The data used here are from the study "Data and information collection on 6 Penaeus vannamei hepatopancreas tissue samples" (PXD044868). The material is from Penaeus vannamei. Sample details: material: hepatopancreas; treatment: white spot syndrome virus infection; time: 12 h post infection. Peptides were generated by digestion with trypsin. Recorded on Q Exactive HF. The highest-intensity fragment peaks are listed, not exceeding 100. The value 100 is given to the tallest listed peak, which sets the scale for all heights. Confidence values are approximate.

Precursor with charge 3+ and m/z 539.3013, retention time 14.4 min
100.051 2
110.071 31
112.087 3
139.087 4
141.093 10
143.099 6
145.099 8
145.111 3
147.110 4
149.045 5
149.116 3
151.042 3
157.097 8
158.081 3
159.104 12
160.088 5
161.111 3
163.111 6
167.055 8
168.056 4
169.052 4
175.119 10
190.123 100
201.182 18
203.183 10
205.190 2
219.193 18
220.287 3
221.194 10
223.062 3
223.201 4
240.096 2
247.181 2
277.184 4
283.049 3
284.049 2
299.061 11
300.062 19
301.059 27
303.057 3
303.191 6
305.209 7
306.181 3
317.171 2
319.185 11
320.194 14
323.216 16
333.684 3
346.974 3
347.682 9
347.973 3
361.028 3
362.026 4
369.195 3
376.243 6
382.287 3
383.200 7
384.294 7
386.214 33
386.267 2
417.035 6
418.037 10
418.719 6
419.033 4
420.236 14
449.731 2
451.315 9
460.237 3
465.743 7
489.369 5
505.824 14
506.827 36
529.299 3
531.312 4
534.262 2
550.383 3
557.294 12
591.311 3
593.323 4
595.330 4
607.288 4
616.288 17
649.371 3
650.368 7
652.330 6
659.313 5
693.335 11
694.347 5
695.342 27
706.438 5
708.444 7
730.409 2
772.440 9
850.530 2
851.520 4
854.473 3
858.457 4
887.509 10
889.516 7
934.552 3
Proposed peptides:
- (itraq8)-DHHAATEVK(itraq8) 90%
Chemical formula: C56[13C]14H114N20[15N]2O21
Mass error: -7.3 ppm
Matched intensity: 14%
Cleavages seen: 7 of 8
Protein match: Spectrin alpha chain (C7M84_018870, A0A3R7LUE4)
Residues: 435-443
Residues whose order the peaks leave open: T6-E7
Peak annotations:
ion	m/z
imm. H	110.071
cleaved tag	305.209
b3++	347.682
b4++	383.200
b5++	418.719
b1	420.236
y1	451.315
b6-H2O++	460.237
a2	529.299
y2	550.383
b2	557.294
b3	694.347
y5	851.520